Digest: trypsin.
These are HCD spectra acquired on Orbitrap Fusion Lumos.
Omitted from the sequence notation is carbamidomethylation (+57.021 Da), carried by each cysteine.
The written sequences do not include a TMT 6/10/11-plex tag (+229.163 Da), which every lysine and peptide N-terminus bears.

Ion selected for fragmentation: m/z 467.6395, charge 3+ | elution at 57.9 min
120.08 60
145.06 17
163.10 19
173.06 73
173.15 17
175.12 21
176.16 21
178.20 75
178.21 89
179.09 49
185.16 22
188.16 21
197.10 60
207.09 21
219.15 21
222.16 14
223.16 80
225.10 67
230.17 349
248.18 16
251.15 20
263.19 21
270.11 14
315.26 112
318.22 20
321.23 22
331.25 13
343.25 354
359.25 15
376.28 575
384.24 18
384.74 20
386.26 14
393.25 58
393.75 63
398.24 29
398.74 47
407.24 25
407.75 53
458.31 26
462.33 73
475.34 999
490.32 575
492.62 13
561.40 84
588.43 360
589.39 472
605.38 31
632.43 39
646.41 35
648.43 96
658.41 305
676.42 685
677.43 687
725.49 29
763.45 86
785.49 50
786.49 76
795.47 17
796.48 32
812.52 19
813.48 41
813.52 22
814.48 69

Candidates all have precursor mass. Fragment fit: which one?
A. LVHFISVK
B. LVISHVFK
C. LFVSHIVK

LFVSHIVK, candidate C. Compare the matched b and y ions: 3 for A, 2 for B and 11 for C.

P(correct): 99%
Labelled peaks:
376.28 y(1)+ +K
475.34 y(2)+ +V
588.43 y(3)+ +I
725.49 y(4)+ +H
812.52 y(5)+ +S
343.25 b(1)+ +L
490.32 b(2)+ +F
589.39 b(3)+ +V
676.42 b(4)+ +S
813.48 b(5)+ +H
407.24 b(5)++
359.25 y(1)-NH3+
658.41 b(4)-H2O+
795.47 b(5)-H2O+
398.24 b(5)-H2O++
315.26 a(1)+
462.33 a(2)+
561.40 a(3)+
648.43 a(4)+
785.49 a(5)+
197.10 int SH-CO
207.09 int SH-H2O
223.16 int HI-CO
225.10 int SH
251.15 int HI
120.08 Imm-F
230.17 tag ion